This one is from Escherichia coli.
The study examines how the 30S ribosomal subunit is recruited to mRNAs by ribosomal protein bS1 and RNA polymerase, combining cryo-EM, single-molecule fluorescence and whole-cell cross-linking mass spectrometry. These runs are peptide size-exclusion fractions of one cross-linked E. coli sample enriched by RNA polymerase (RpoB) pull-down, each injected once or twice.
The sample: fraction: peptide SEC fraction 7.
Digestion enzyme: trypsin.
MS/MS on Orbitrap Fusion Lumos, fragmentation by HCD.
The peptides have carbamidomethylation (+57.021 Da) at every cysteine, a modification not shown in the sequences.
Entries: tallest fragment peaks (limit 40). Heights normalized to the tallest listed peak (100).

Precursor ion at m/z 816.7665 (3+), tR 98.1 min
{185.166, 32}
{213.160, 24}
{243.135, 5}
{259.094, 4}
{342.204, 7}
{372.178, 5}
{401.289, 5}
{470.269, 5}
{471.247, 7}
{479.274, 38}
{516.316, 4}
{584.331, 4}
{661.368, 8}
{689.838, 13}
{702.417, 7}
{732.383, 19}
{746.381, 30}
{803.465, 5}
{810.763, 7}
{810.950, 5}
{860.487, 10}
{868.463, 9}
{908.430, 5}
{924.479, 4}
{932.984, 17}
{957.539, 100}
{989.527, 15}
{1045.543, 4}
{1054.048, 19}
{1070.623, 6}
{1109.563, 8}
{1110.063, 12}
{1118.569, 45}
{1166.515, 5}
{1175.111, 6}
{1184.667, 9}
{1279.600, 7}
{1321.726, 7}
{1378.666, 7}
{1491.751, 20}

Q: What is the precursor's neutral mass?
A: Evaluating 3 × (m/z − 1.00728) gives 2447.278 Da.

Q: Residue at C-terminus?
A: Arginine (R).

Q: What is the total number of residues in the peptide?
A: Residue count: 21.

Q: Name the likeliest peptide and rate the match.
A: VLEELEDWLHNLPGTSVDILR
Certainty: 0.99

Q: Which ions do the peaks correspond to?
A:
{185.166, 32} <a2>
{213.160, 24} <b2>
{243.135, 5} <internal LE>
{259.094, 4} <internal EE>
{342.204, 7} <b3>
{372.178, 5} <internal LEE>
{401.289, 5} <y3>
{470.269, 5} <y9-H2O(2+)>
{471.247, 7} <b4>
{479.274, 38} <y9(2+)>
{516.316, 4} <y4>
{584.331, 4} <b5>
{661.368, 8} <y12(2+)>
{689.838, 13} <b11(2+)>
{702.417, 7} <y6>
{732.383, 19} <?>
{746.381, 30} <b12(2+)>
{803.465, 5} <y7>
{810.763, 7} <p-H2O(3+)>
{810.950, 5} <y14(2+)>
{860.487, 10} <y8>
{868.463, 9} <y15(2+)>
{908.430, 5} <?>
{924.479, 4} <y16-NH3(2+)>
{932.984, 17} <y16(2+)>
{957.539, 100} <y9>
{989.527, 15} <y17(2+)>
{1045.543, 4} <y18-NH3(2+)>
{1054.048, 19} <y18(2+)>
{1070.623, 6} <y10>
{1109.563, 8} <b9-H2O>
{1110.063, 12} <y19-NH3(2+)>
{1118.569, 45} <y19(2+)>
{1166.515, 5} <?>
{1175.111, 6} <y20(2+)>
{1184.667, 9} <y11>
{1279.600, 7} <?>
{1321.726, 7} <y12>
{1378.666, 7} <b11>
{1491.751, 20} <b12>

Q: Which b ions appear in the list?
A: b2, b3, b4, b5, b11 and b12.

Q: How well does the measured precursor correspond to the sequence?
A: Theory gives m/z 816.7638; the error is then +3.3 ppm.

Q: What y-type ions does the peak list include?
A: y3, y4, y6, y7, y8, y9, y10, y11, y12, y14, y15, y16, y17, y18, y19 and y20.